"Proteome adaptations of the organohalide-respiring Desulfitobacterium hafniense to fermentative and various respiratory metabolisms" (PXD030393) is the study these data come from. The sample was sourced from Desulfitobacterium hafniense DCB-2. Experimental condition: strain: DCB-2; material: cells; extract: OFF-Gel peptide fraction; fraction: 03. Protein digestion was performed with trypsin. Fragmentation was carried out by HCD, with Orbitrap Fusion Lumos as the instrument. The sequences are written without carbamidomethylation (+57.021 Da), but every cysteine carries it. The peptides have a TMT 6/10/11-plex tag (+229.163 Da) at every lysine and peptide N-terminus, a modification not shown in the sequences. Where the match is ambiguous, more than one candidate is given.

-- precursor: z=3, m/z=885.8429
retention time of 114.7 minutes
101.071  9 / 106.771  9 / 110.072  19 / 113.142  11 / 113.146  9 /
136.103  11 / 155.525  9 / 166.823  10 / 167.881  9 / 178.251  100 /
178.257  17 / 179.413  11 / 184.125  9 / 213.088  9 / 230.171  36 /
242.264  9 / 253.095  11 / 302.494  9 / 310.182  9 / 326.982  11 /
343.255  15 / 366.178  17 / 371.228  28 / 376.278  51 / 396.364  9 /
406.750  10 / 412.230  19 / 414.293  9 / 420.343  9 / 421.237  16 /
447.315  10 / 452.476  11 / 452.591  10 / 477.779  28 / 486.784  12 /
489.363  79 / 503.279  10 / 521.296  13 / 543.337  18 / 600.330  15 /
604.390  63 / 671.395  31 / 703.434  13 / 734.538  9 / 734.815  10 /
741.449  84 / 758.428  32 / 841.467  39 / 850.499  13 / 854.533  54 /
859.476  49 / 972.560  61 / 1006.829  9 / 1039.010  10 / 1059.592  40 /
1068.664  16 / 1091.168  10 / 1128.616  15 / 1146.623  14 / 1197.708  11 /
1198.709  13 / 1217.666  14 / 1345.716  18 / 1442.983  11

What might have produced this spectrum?
LAEQSTLSSAQIETIIHDIK (99%)

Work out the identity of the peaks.
101.071 [Q immonium], 110.072 [H immonium], 230.171 [cleaved tag], 253.095 [internal-HD], 343.255 [b1], 366.178 [internal-IHD], 371.228 [y4++], 376.278 [y1], 414.293 [b2], 489.363 [y2], 543.337 [b3], 604.390 [y3], 671.395 [b4], 741.449 [y4], 758.428 [b5], 841.467 [b6-H2O], 854.533 [y5], 859.476 [b6], 972.560 [b7], 1059.592 [b8], 1068.664 [y7], 1128.616 [b9-H2O], 1146.623 [b9], 1197.708 [y8], 1198.709 [y8 isotope], 1217.666 [b10], 1345.716 [b11]